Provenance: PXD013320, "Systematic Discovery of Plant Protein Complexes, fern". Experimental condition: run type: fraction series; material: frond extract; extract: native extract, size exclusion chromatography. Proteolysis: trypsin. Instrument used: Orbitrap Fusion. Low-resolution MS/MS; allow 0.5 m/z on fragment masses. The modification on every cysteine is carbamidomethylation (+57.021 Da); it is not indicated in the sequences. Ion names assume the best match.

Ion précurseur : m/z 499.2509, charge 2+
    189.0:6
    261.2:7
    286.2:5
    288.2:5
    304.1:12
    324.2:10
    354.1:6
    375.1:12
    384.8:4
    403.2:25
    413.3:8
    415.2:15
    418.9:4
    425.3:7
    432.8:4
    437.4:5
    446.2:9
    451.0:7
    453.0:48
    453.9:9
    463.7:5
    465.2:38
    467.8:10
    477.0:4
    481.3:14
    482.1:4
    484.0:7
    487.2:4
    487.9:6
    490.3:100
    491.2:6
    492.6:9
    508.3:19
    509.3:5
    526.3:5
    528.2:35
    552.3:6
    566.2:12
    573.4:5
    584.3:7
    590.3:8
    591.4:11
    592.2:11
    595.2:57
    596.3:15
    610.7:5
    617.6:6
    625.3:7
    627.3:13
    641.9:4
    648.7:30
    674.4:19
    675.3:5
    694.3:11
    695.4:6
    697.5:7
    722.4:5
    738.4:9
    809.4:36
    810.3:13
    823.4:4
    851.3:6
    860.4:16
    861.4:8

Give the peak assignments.
b2 189.0 | b3-H2O 286.2 | y2 288.2 | b3 304.1 | a4 375.1 | b4 403.2 | p-H2O 2+ 490.3 | y4 508.3 | y4 iso1 509.3 | y5 595.2 | y5 iso1 596.3 | y6 694.3 | y6 iso1 695.4 | y7 809.4 | y7 iso1 810.3 | b8 823.4

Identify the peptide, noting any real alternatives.
1. STDVSGYLR, probability 99%

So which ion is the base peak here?
For m/z 490.3, the assignment is p-H2O 2+: the whole peptide after loss of water.

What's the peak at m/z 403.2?
The ion at m/z 403.2 is b4, corresponding to the first 4 residues (STDV), charge 1+.